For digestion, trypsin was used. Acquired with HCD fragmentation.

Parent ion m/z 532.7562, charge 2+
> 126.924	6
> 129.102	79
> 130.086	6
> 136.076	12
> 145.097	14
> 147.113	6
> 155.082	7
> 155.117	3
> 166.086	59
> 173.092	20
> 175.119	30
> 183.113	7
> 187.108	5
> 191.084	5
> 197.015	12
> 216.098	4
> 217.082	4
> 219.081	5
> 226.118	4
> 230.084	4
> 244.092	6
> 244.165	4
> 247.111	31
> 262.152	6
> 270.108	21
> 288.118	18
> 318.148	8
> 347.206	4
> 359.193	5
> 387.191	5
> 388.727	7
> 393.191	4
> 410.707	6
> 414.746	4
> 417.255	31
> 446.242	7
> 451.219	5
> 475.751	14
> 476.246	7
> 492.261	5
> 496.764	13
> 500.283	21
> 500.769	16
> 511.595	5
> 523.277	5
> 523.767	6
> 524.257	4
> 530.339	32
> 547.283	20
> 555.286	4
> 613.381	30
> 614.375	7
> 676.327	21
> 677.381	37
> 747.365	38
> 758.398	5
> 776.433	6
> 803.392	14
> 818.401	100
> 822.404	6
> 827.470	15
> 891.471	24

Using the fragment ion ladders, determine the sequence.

Neutral precursor mass: 1063.498 Da, from m/z 532.7562 at charge 2+.

y ions read from the C-terminal end; the starting point is water plus a proton (19.018):
y1 175.119: +156.101 = R
y3 347.206: +172.087 = a gap (could be A + T, in either order)
y4 476.246: +129.040 = E
y5 547.283: +71.037 = A
y6 676.327: +129.044 = E
y7 747.365: +71.038 = A
y8 818.401: +71.036 = A
End of the y ladder to MH+: 246.10 = a gap (could be M(+15.99) + V, in either order)

b series from the N-terminal end, starting value H+ (1.007):
b2 247.111: +246.104 = a gap (could be M(+15.99) + V, in either order)
b3 318.148: +71.037 = A

The steps fix <246.104>AAEAE<172.087>R, where a mass stands for residues that they leave open.

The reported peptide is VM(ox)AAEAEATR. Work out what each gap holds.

246.104 Da is VM(ox), whose residues add up to 246.104.
172.087 Da is AT, whose residues add up to 172.085.
Calculated mass 1063.497 Da; observed 1063.498 Da.

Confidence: 0.99
Peak annotations:
175.119 y1
183.113 b2-CH4SO
247.111 b2
318.148 b3
347.206 y3
476.246 y4
547.283 y5
676.327 y6
747.365 y7
818.401 y8